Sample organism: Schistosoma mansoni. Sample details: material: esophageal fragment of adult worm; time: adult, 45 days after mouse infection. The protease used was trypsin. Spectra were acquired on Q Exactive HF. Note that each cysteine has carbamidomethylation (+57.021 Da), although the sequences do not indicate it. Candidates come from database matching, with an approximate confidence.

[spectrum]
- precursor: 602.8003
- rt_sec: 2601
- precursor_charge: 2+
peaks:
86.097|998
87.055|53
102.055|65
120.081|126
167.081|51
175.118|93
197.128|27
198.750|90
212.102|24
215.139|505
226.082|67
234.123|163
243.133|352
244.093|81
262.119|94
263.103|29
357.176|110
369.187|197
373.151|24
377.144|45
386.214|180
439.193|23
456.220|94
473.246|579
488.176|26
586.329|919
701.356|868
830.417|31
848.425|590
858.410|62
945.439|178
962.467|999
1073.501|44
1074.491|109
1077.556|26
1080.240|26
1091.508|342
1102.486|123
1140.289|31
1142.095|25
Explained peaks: [(175.118, "y1 +R"), (386.214, "y3 +PN"), (473.246, "y4 +S"), (586.329, "y5 +I"), (701.356, "y6 +D"), (848.425, "y7 +F"), (962.467, "y8 +N"), (1091.508, "y9 +E"), (243.133, "b2 +IE"), (357.176, "b3 +N"), (369.187, "y3-NH3"), (456.220, "y4-NH3"), (830.417, "y7-H2O"), (945.439, "y8-NH3"), (1073.501, "y9-H2O"), (1074.491, "y9-NH3"), (215.139, "a2"), (212.102, "internal-PN"), (226.082, "internal-EN-H2O"), (234.123, "internal-NF-CO"), (244.093, "internal-EN"), (262.119, "internal-NF"), (263.103, "internal-FD"), (377.144, "internal-NFD"), (86.097, "imm L/I"), (87.055, "imm N"), (102.055, "imm E"), (120.081, "imm F")]
First choice: IENFDISPNR
Estimated confidence: firm, 99%
Mods: none
Monoisotopic mass: 1203.5884 Da
Matched intensity: 94%
Bond coverage: 8 of 9
Residues whose order the peaks leave open: P8-N9